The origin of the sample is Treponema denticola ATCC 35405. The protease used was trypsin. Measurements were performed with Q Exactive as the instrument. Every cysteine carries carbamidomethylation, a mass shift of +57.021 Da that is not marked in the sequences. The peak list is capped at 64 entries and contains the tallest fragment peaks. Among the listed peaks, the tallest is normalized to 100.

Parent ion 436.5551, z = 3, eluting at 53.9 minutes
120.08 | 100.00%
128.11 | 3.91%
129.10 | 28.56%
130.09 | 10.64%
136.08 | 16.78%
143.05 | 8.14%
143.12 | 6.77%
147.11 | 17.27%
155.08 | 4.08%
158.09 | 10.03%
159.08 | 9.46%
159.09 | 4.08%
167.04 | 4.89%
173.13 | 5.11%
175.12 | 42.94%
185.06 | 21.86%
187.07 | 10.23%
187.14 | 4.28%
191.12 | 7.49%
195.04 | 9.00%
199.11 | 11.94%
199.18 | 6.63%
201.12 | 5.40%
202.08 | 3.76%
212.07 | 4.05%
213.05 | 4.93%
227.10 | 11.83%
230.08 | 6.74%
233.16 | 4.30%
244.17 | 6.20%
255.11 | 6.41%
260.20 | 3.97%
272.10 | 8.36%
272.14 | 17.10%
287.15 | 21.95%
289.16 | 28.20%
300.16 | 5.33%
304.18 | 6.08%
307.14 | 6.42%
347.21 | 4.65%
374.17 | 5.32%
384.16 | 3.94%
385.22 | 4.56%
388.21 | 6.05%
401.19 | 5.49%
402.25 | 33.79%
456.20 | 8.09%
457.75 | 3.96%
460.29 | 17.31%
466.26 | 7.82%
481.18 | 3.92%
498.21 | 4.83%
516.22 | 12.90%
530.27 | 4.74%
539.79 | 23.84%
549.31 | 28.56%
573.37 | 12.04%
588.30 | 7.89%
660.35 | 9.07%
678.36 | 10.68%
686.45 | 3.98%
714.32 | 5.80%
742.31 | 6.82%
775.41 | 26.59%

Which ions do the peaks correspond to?
F immonium 120.08 | y1-NH3 158.09 | y1 175.12 | internal-PE-CO 199.11 | a2 202.08 | b2-H2O 212.07 | b2-NH3 213.05 | internal-PE 227.10 | b2 230.08 | y2-NH3 272.14 | y2 289.16 | internal-FR 304.18 | internal-PEF 374.17 | y3-NH3 385.22 | y6 2+ 388.21 | y3 402.25 | y7-NH3 2+ 457.75 | y7 2+ 466.26 | b4-NH3 516.22 | internal-FRPE 530.27 | y8 2+ 539.79 | y4 549.31 | y9-NH3 2+ 588.30 | y5-H2O 660.35 | y5 678.36 | b6-NH3 742.31 | y6 775.41

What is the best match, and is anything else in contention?
DNFRPEFLNR
Confidence in the match: 99%
Other contenders: none

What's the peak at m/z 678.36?
The ion observed at m/z 678.36 is y5. It represents the last 5 residues (EFLNR), charge 1+.

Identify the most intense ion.
That's F immonium at m/z 120.08, in other words the immonium ion of phenylalanine.

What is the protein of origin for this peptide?
Chaperone protein ClpB (clpB, Q73K92), residues 748 to 757.

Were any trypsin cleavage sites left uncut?
No.